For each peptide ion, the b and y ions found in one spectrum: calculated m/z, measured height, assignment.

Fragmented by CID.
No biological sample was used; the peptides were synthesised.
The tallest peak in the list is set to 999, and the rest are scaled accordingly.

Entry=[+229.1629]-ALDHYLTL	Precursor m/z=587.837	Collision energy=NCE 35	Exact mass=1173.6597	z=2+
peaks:
mz[233.150]=40 [y2]
mz[333.692]=230 [b4++]
mz[346.234]=20 [y3]
mz[414.291]=30 [b2]
mz[415.224]=949 [b5++]
mz[471.766]=999 [b6++]
mz[509.297]=40 [y4]
mz[522.290]=649 [b7++]
mz[529.318]=80 [b3]
mz[646.356]=20 [y5]
mz[666.377]=230 [b4]
mz[829.441]=130 [b5]
mz[942.525]=70 [b6]

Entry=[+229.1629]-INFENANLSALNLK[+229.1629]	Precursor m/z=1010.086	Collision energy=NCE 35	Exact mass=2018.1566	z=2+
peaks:
mz[343.254]=260 [b1]
mz[376.276]=519 [y1]
mz[457.297]=320 [b2]
mz[489.360]=390 [y2]
mz[586.864]=30 [y9++]
mz[603.403]=599 [y3]
mz[604.366]=360 [b3]
mz[708.406]=20 [y11++]
mz[716.487]=549 [y4]
mz[733.408]=729 [b4]
mz[787.524]=430 [y5]
mz[847.451]=549 [b5]
mz[874.556]=999 [y6]
mz[918.488]=460 [b6]
mz[987.640]=579 [y7]
mz[1032.531]=619 [b7]
mz[1101.683]=629 [y8]
mz[1145.615]=609 [b8]
mz[1172.720]=400 [y9]
mz[1232.647]=320 [b9]
mz[1286.763]=829 [y10]
mz[1303.684]=310 [b10]
mz[1415.806]=280 [y11]
mz[1416.768]=549 [b11]
mz[1530.811]=250 [b12]
mz[1562.874]=210 [y12]
mz[1643.895]=340 [b13]
mz[1676.917]=390 [y13]

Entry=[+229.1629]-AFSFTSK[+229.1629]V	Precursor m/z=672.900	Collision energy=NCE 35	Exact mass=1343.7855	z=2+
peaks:
mz[301.207]=260 [b1]
mz[448.276]=230 [b2]
mz[449.266]=50 [y6++]
mz[475.344]=90 [y2]
mz[535.308]=220 [b3]
mz[562.376]=180 [y3]
mz[614.361]=999 [b7++]
mz[663.424]=490 [y4]
mz[682.376]=80 [b4]
mz[783.424]=130 [b5]
mz[810.492]=210 [y5]
mz[870.456]=70 [b6]
mz[897.524]=380 [y6]
mz[1044.593]=410 [y7]

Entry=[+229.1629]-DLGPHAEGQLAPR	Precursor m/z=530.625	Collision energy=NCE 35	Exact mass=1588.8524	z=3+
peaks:
mz[175.119]=20 [y1]
mz[272.172]=90 [y2]
mz[343.209]=110 [y3]
mz[345.197]=410 [b1]
mz[375.211]=999 [b5++]
mz[410.729]=380 [b6++]
mz[456.293]=140 [y4]
mz[458.281]=40 [b2]
mz[475.251]=490 [b7++]
mz[489.759]=40 [y9++]
mz[503.761]=160 [b8++]
mz[515.303]=420 [b3]
mz[538.286]=40 [y10++]
mz[566.797]=30 [y11++]
mz[567.791]=270 [b9++]
mz[584.352]=90 [y5]
mz[612.355]=240 [b4]
mz[623.339]=669 [y12++]
mz[624.333]=240 [b10++]
mz[641.373]=480 [y6]
mz[659.851]=110 [b11++]
mz[749.414]=70 [b5]
mz[770.416]=450 [y7]
mz[820.451]=10 [b6]
mz[841.453]=509 [y8]
mz[978.512]=40 [y9]

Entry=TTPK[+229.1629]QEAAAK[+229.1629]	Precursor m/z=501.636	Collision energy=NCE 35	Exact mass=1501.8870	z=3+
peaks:
mz[203.103]=67 [b2]
mz[376.276]=466 [y1]
mz[393.240]=133 [b5++]
mz[423.748]=666 [y6++]
mz[447.313]=999 [y2]
mz[457.761]=400 [b6++]
mz[493.279]=400 [b7++]
mz[518.350]=732 [y3]
mz[528.798]=200 [b8++]
mz[564.317]=200 [b9++]
mz[589.387]=732 [y4]
mz[650.903]=599 [y8++]
mz[718.430]=133 [y5]

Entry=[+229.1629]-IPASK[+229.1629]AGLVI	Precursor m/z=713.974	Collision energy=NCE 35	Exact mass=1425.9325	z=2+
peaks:
mz[231.170]=10 [y2]
mz[343.254]=380 [b1]
mz[344.254]=30 [y3]
mz[478.321]=50 [b5++]
mz[511.344]=20 [b3]
mz[513.839]=50 [b6++]
mz[542.350]=180 [b7++]
mz[598.376]=380 [b4]
mz[648.426]=609 [b9++]
mz[829.571]=20 [y6]
mz[916.603]=30 [y7]
mz[955.634]=10 [b5]
mz[1083.693]=50 [b7]
mz[1084.693]=999 [y9]

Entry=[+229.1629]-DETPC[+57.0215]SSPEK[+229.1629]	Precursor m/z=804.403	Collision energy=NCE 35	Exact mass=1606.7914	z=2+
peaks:
mz[345.197]=260 [b1]
mz[376.276]=270 [y1]
mz[474.240]=410 [b2]
mz[505.318]=20 [y2]
mz[517.263]=30 [y7++]
mz[575.287]=539 [b3]
mz[602.371]=549 [y3]
mz[632.308]=10 [y9++]
mz[672.340]=20 [b4]
mz[689.403]=210 [y4]
mz[776.435]=140 [y5]
mz[832.371]=70 [b5]
mz[919.403]=120 [b6]
mz[936.466]=60 [y6]
mz[1006.435]=190 [b7]
mz[1033.519]=999 [y7]
mz[1134.566]=270 [y8]
mz[1232.530]=170 [b9]
mz[1263.609]=120 [y9]

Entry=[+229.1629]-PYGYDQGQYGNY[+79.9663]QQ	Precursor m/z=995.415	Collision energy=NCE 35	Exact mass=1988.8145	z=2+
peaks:
mz[327.223]=22 [b1]
mz[490.286]=165 [b2]
mz[518.165]=88 [y3]
mz[547.308]=44 [b3]
mz[632.208]=77 [y4]
mz[689.229]=450 [y5]
mz[710.371]=219 [b4]
mz[825.398]=351 [b5]
mz[852.292]=691 [y6]
mz[953.457]=603 [b6]
mz[980.351]=187 [y7]
mz[1010.478]=154 [b7]
mz[1037.372]=318 [y8]
mz[1138.537]=999 [b8]
mz[1165.431]=44 [y9]
mz[1280.458]=176 [y10]
mz[1301.600]=801 [b9]
mz[1358.621]=66 [b10]
mz[1443.521]=22 [y11]
mz[1472.664]=110 [b11]
mz[1500.543]=121 [y12]
mz[1663.606]=11 [y13]
mz[1715.694]=362 [b12]
mz[1843.753]=66 [b13]

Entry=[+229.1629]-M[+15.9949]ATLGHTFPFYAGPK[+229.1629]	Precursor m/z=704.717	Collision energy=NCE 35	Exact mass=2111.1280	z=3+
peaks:
mz[376.276]=90 [y1]
mz[377.206]=20 [b1]
mz[382.729]=10 [y5++]
mz[428.731]=130 [b6++]
mz[448.243]=20 [b2]
mz[456.263]=60 [y6++]
mz[473.328]=360 [y2]
mz[479.255]=500 [b7++]
mz[504.789]=230 [y7++]
mz[530.350]=849 [y3]
mz[549.290]=10 [b3]
mz[552.789]=180 [b8++]
mz[578.324]=150 [y8++]
mz[601.387]=539 [y4]
mz[628.847]=30 [y9++]
mz[662.374]=50 [b4]
mz[674.850]=280 [b10++]
mz[719.396]=100 [b5]
mz[725.888]=20 [y11++]
mz[756.381]=480 [b11++]
mz[764.450]=300 [y5]
mz[791.900]=769 [b12++]
mz[820.411]=390 [b13++]
mz[856.455]=90 [b6]
mz[868.472]=20 [y14++]
mz[911.519]=110 [y6]
mz[957.503]=90 [b7]
mz[1008.572]=999 [y7]
mz[1104.571]=220 [b8]
mz[1155.640]=80 [y8]
mz[1256.688]=30 [y9]

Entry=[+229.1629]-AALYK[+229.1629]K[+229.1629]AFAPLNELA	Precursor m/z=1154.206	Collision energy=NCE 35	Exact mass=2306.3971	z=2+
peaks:
mz[372.244]=30 [b2]
mz[485.328]=40 [b3]
mz[648.392]=30 [b4]
mz[656.361]=80 [y6]
mz[717.476]=240 [b7++]
mz[727.398]=30 [y7]
mz[791.010]=589 [b8++]
mz[826.529]=529 [b9++]
mz[830.514]=10 [y11++]
mz[874.467]=40 [y8]
mz[912.045]=20 [y12++]
mz[931.597]=210 [b11++]
mz[968.587]=30 [y13++]
mz[988.619]=470 [b12++]
mz[1004.106]=60 [y14++]
mz[1005.650]=100 [b5]
mz[1053.140]=999 [b13++]
mz[1109.682]=290 [b14++]
mz[1302.762]=60 [y10]
mz[1362.908]=90 [b6]
mz[1433.945]=100 [b7]
mz[1581.013]=170 [b8]
mz[1652.050]=310 [b9]
mz[1660.020]=30 [y11]
mz[1823.083]=30 [y12]
mz[1936.167]=10 [y13]

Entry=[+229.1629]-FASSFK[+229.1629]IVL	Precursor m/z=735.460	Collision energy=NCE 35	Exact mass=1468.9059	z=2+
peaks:
mz[377.239]=130 [b1]
mz[448.276]=100 [b2]
mz[535.308]=70 [b3]
mz[547.345]=10 [y8++]
mz[563.837]=619 [b6++]
mz[620.379]=739 [b7++]
mz[622.340]=170 [b4]
mz[669.913]=999 [b8++]
mz[701.512]=50 [y4]
mz[769.408]=20 [b5]
mz[848.581]=50 [y5]
mz[935.613]=70 [y6]
mz[1022.645]=130 [y7]
mz[1093.682]=180 [y8]
mz[1126.666]=20 [b6]
mz[1239.750]=10 [b7]

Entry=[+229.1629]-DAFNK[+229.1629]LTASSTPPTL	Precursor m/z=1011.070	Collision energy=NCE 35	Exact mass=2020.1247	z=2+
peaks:
mz[330.202]=60 [y3]
mz[345.197]=60 [b1]
mz[416.234]=20 [b2]
mz[427.255]=949 [y4]
mz[528.303]=40 [y5]
mz[563.303]=20 [b3]
mz[615.335]=20 [y6]
mz[624.871]=100 [b7++]
mz[660.390]=130 [b8++]
mz[677.346]=30 [b4]
mz[702.367]=20 [y7]
mz[703.906]=210 [b9++]
mz[729.922]=40 [y12++]
mz[747.422]=170 [b10++]
mz[797.946]=589 [b11++]
mz[838.975]=20 [y14++]
mz[846.472]=60 [b12++]
mz[874.452]=10 [y9]
mz[894.998]=30 [b13++]
mz[945.522]=340 [b14++]
mz[987.536]=20 [y10]
mz[1034.604]=70 [b5]
mz[1147.688]=120 [b6]
mz[1248.735]=90 [b7]
mz[1319.772]=180 [b8]
mz[1344.794]=20 [y11]
mz[1406.804]=100 [b9]
mz[1458.837]=20 [y12]
mz[1493.836]=130 [b10]
mz[1594.884]=999 [b11]
mz[1605.905]=10 [y13]
mz[1676.942]=60 [y14]

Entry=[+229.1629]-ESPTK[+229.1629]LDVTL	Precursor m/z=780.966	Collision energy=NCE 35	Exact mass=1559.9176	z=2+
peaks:
mz[359.213]=40 [b1]
mz[446.245]=30 [b2]
mz[501.305]=50 [b5++]
mz[558.347]=50 [y8++]
mz[615.361]=999 [b7++]
mz[664.895]=260 [b8++]
mz[715.419]=210 [b9++]
mz[1115.687]=40 [y8]
mz[1202.719]=40 [y9]